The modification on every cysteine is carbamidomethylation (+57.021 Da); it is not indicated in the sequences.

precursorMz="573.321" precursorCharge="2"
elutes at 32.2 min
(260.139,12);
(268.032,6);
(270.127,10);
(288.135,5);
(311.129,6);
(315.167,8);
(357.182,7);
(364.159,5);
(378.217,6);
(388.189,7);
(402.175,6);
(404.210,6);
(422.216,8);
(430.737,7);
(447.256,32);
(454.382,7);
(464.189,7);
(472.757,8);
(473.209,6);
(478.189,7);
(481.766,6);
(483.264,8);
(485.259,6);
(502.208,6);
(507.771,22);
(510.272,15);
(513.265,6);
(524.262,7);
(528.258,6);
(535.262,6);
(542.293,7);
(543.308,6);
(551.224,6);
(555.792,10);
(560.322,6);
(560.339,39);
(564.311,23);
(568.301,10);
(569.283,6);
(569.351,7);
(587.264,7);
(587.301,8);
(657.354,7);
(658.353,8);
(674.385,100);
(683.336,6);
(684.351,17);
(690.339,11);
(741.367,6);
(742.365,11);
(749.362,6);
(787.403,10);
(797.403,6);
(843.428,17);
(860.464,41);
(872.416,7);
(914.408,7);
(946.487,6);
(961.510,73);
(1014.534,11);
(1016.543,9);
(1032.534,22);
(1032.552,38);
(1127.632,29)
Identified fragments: 260.139 int TW-28 | 288.135 int TW | 315.167 int INS | 402.175 int TWN | 430.737 y7(2+) | 447.256 y4 | 507.771 y9-18(2+) | 528.258 int WNIN | 560.339 y5 | 564.311 prec-18(2+) | 657.354 y6-17 | 674.385 y6 | 843.428 y7-17 | 860.464 y7 | 961.510 y8 | 1014.534 y9-18 | 1032.552 y9
Ranking:
  IATWNINSVK 99%
Elemental formula: C52H84N14O15
Calculated mass: 1144.6241 Da
Share of listed intensity explained: 54%
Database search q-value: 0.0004
Protein's organism: Brucella abortus
Precursor neutral mass: 1144.627 Da
Residues whose order the peaks leave open: N7-K10

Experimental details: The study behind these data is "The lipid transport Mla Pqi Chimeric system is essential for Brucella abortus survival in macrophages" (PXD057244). Derived from Brucella abortus. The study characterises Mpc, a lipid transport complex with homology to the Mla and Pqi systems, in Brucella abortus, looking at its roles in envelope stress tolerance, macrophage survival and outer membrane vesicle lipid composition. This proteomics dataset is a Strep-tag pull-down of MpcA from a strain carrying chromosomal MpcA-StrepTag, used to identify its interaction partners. The sample: material: cell lysate; extract: Strep-tag affinity pull-down of MpcA (MagStrep XT beads). Protease for the digest: trypsin. What were the spectra measured on? timsTOF Pro.